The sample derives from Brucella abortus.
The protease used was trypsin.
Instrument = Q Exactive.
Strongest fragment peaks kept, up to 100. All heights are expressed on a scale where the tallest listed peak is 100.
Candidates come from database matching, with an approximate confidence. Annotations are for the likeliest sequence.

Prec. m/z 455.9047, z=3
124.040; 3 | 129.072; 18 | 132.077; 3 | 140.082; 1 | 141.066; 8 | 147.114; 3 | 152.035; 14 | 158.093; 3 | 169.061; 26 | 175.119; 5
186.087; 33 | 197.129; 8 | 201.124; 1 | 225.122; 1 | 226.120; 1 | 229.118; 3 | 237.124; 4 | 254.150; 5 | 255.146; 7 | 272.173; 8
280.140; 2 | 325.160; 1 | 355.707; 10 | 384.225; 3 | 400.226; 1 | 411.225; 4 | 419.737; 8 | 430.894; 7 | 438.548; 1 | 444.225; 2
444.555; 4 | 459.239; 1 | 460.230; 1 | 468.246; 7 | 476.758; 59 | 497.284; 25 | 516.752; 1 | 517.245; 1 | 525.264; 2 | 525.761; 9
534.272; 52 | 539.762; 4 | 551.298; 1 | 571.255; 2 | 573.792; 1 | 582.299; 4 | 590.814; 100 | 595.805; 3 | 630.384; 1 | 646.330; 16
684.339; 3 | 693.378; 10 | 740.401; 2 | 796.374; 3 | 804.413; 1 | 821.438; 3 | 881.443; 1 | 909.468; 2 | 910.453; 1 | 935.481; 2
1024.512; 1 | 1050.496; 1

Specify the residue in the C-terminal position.
R = arginine.

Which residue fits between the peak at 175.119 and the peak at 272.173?
Between the peaks lies a gap of 97.054, matching proline (P), for which the residue mass is 97.053.

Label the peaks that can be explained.
175.119 → y1 +R
272.173 → y2 +P
497.284 → y4 +PQ
355.707 → y6++ +GR
419.737 → y7++ +Q
476.758 → y8++ +N
534.272 → y9++ +D
590.814 → y10++ +L
186.087 → b2 +GQ
255.146 → y2-NH3
693.378 → y6-NH3
821.438 → y7-NH3
411.225 → y7-NH3++
935.481 → y8-NH3
468.246 → y8-NH3++
525.264 → y9-H2O++
525.761 → y9-NH3++
582.299 → y10-NH3++
646.330 → y11-NH3++
169.061 → b2-NH3
158.093 → a2
201.124 → internal LD-CO
226.120 → internal PQ
229.118 → internal LD

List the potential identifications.
1) GQLDNQGRPQPR - firm, 99%

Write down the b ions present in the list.
b2.

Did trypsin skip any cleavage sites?
Zero.

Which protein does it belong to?
Cell division protein FtsZ (ftsZ, Q57C84), residues 536 to 547.

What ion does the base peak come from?
At m/z 590.814: y10++, corresponding to the last 10 residues (LDNQGRPQPR), charge 2+.